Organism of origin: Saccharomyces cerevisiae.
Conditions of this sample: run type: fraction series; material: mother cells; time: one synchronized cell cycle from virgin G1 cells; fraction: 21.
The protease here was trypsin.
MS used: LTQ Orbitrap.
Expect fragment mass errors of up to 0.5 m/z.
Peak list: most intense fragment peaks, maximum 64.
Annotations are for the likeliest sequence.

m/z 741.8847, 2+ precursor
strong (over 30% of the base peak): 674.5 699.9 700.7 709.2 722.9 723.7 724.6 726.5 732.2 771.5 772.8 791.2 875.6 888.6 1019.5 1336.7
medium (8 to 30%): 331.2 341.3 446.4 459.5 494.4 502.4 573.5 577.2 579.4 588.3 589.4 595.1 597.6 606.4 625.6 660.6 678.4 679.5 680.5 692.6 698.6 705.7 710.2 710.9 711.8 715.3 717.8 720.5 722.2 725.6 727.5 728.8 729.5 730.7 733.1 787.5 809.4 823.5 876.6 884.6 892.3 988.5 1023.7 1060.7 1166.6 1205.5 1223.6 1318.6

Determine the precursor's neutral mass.
Neutral mass = 2 × (m/z − 1.00728) = 1481.755 Da.

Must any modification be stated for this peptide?
No, nothing to report.

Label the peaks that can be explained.
331.2 = y3; 459.5 = y5; 573.5 = y6; 577.2 = b6-H2O; 674.5 = y7; 678.4 = b7-H2O; 698.6 = y14^2; 787.5 = y8; 809.4 = b8; 888.6 = y9; 1019.5 = y10; 1166.6 = y11; 1223.6 = b13; 1336.7 = b14

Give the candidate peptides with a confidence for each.
SGATFMTITNGAAIK 99%

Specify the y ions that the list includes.
y3, y5, y6, y7, y8, y9, y10, y11 and y14.

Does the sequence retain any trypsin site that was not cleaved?
No.